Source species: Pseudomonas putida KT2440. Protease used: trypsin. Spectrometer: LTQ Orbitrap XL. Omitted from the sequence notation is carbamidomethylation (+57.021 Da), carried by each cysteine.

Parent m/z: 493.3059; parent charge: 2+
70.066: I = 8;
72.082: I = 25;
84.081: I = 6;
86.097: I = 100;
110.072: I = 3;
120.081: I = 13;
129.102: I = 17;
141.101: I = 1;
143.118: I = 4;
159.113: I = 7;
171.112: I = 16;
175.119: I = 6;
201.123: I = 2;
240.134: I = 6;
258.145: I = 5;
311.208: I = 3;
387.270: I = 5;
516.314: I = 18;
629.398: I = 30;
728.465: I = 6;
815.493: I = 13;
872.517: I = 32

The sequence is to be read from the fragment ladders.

The precursor at m/z 493.3059, charge 2+, has a neutral mass of 984.597 Da.

The y series is read from the C-terminus and starts from water plus a proton (19.018):
y1 175.119: +156.101 = R
y3 387.270: +212.151 = a gap that fits L/I + V (order open)
y4 516.314: +129.044 = E
y5 629.398: +113.084 = L/I
y6 728.465: +99.067 = V
y7 815.493: +87.028 = S
y8 872.517: +57.024 = G
MH+ minus the last y ion: 113.09 = L/I

Reading the b ions from the N-terminus, with a proton (1.007) as the start:
b2 171.112: +170.105 = a gap that fits A + V, or G + L/I (order open)
b3 258.145: +87.033 = S

Sequence with mass gaps: LGSVLE[212.151 Da]R. L is written for L/I.

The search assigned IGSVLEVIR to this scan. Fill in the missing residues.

Gap 212.151 -> VI (212.152)
Total: 984.597 Da calculated, 984.597 Da from the precursor.

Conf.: 0.99
Interpreted peaks:
| m/z | ion |
|---|---|
| 72.082 | immonium V |
| 86.097 | immonium L/I |
| 143.118 | a2 |
| 171.112 | b2 |
| 175.119 | y1 |
| 240.134 | b3-H2O |
| 258.145 | b3 |
| 387.270 | y3 |
| 516.314 | y4 |
| 629.398 | y5 |
| 728.465 | y6 |
| 815.493 | y7 |
| 872.517 | y8 |